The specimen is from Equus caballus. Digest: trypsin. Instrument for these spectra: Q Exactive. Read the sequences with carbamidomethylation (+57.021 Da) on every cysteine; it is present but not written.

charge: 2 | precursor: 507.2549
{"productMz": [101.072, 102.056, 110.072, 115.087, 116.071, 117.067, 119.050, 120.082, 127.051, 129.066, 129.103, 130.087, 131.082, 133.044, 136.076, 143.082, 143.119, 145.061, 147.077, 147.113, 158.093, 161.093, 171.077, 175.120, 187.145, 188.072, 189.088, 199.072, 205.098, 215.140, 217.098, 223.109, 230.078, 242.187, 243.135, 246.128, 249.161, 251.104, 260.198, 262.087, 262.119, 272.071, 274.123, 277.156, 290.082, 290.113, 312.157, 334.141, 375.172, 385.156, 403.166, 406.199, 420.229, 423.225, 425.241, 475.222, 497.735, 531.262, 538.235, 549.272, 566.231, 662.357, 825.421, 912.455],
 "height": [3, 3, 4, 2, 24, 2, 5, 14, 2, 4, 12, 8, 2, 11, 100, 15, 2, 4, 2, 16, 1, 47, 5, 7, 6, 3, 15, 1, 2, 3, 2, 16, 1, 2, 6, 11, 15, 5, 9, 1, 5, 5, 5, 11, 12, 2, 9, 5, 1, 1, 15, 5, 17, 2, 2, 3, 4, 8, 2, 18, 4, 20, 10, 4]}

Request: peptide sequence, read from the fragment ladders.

Converting the precursor at m/z 507.2549 (2+) to neutral mass gives 1012.495 Da.

y ladder, starting at 19.018 for water plus a proton, read from the C-terminus:
y1 147.113: +128.095 = K
y2 260.198: +113.085 = L/I
y3 420.229: +160.031 = C(+57.02)
y4 549.272: +129.043 = E
y5 662.357: +113.085 = L/I
y6 825.421: +163.064 = Y
y7 912.455: +87.034 = S
From the last y ion up to MH+: 101.05 = T

The peptide that matches is TSYLECIK, with a calculated mass of 1012.490 Da. These steps cannot tell L from I.

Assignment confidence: 0.99
Fragment annotation:
mz,ion
102.056,imm E
129.103,y1-18
130.087,y1-17
133.044,imm C(cam)
136.076,imm Y
147.113,y1
161.093,a2
171.077,b2-18
189.088,b2
215.140,int. LE-28
223.109,int. SY-28
242.187,y2-18
243.135,int. LE
246.128,int. CI-28
249.161,int. YL-28
251.104,int. SY
260.198,y2
262.087,int. EC-28
272.071,int. EC-18
274.123,int. CI
277.156,int. YL
290.082,int. EC
334.141,b3-18
385.156,int. LEC-18
403.166,int. LEC
406.199,int. YLE
420.229,y3
531.262,y4-18
549.272,y4
566.231,int. YLEC
662.357,y5
825.421,y6
912.455,y7